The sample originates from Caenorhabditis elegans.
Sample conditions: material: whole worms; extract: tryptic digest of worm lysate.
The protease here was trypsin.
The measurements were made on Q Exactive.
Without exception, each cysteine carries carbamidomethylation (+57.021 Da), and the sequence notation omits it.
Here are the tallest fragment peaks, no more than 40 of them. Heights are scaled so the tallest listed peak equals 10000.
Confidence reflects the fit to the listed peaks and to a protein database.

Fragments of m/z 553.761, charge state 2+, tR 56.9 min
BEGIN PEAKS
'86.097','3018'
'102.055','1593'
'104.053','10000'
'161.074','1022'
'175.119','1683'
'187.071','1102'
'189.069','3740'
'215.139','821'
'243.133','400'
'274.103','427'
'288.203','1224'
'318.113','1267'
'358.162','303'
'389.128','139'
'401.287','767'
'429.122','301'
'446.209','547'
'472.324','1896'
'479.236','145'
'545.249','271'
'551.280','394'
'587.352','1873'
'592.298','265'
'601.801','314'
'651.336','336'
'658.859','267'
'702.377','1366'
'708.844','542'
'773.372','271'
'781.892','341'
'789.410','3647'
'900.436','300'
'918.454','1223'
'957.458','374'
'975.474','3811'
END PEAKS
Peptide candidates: {"MGESDDAILR": "99%"}
Modifications: none; Intensity explained: 89%; Cleavages seen: 9 of 9; From protein: Small ribosomal subunit protein eS21 (rps-21, P49197); Residues: 63-72; Organism: Caenorhabditis elegans; Order not shown by the fragments: none
Peak identities:
86.097  imm(L/I)
102.055  imm(E)
104.053  imm(M)
161.074  a2
175.119  y1
187.071  int GE
189.069  b2
274.103  int GES
288.203  y2
318.113  b3
389.128  int GESD
401.287  y3
472.324  y4
479.236  y9-H2O++
545.249  prec-NH3++
587.352  y5
702.377  y6
789.410  y7
900.436  y8-H2O
918.454  y8
957.458  y9-H2O
975.474  y9